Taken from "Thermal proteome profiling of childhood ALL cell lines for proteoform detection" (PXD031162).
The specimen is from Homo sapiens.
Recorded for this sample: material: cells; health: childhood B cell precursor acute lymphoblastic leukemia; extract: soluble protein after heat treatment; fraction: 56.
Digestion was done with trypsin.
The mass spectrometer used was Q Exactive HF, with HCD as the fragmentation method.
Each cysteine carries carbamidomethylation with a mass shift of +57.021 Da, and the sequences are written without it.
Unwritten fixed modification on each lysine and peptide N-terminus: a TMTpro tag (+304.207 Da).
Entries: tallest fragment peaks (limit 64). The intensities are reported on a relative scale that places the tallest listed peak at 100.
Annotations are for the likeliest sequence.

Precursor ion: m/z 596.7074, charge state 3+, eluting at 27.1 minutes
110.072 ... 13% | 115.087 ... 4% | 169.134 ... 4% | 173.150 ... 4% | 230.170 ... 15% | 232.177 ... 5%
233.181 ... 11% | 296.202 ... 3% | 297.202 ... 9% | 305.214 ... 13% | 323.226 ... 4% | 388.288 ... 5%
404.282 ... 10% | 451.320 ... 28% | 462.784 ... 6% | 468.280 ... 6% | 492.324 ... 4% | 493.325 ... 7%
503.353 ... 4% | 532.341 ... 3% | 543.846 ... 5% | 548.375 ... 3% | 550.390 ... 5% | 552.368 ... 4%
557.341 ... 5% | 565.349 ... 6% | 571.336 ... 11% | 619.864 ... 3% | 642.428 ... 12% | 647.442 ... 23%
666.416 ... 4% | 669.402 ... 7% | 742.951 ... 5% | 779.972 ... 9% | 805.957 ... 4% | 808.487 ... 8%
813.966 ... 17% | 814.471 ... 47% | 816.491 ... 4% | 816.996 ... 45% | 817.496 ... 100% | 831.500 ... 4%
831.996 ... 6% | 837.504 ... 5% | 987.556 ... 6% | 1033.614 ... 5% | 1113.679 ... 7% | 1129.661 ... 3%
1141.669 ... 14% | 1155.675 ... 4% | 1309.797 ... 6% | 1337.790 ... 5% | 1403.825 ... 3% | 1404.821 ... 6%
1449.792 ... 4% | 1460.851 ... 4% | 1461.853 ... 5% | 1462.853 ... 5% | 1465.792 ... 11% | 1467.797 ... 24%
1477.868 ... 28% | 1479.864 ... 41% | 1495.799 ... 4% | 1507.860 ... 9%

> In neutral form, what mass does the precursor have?
That works out to 1787.100 Da: (m/z − 1.00728) × 3.

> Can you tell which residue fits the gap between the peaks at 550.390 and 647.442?
Peak-to-peak difference 97.052; matches proline (P), residue mass 97.053.

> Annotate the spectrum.
tag ion: 305.21
b1: 404.28
y1: 451.32
b6-NH3++: 462.78
b2: 503.35
y2: 550.39
b8++: 571.34
b9++: 619.86
b3-NH3: 642.43
y3: 647.44
b10++: 669.40
a8: 1113.68
y8: 1129.66
b8: 1141.67
a10: 1309.80
b10: 1337.79

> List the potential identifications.
VVRPQGAEPVK
Match confidence: 0.99